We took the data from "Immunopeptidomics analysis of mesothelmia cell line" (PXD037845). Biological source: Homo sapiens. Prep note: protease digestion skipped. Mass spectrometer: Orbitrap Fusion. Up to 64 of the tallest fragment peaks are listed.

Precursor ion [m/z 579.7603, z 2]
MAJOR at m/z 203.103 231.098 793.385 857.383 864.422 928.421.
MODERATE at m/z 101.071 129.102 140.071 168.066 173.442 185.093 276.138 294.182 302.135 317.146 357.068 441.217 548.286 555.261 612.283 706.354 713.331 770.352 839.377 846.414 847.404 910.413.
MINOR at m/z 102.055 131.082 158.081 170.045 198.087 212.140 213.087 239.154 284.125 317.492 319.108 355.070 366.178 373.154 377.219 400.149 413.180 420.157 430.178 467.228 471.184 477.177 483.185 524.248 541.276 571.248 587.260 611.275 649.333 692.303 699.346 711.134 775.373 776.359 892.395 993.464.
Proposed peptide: TEASGTGNM[Oxidation]KF, 99%
Modifications: oxidation on M9
Formula: C47H75N13O19S
Calculated mass: 1157.5023 Da
Precursor mass error: +3.2 ppm
Bond coverage: 8 of 10
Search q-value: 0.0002
Observed mass: 1157.506 Da
Marked peaks:
a2+	203.103
b2+	231.098
y9-CH4SO+	864.422
y9+	928.421
y8-CH4SO+	793.385
y8+	857.383
y7+	770.352
y7-CH4SO+	706.354
y5+	612.283
b3+	302.135
y6+	713.331
y2+	294.182
int. ASGT	317.146
y9-H2O+	910.413
int. M[Oxidation]K	276.138
y3+	441.217
y5-CH4SO+	548.286
y8-H2O+	839.377
y4+	555.261
b3-H2O+	284.125
y3-CH4SO+	377.219
imm. E	102.055
prec-NH3++	571.248
y6-CH4SO+	649.333
b2-H2O+	213.087
int. TGNM[Oxidation]	420.157
int. GNM[Oxidation]	319.108
y10-CH4SO+	993.464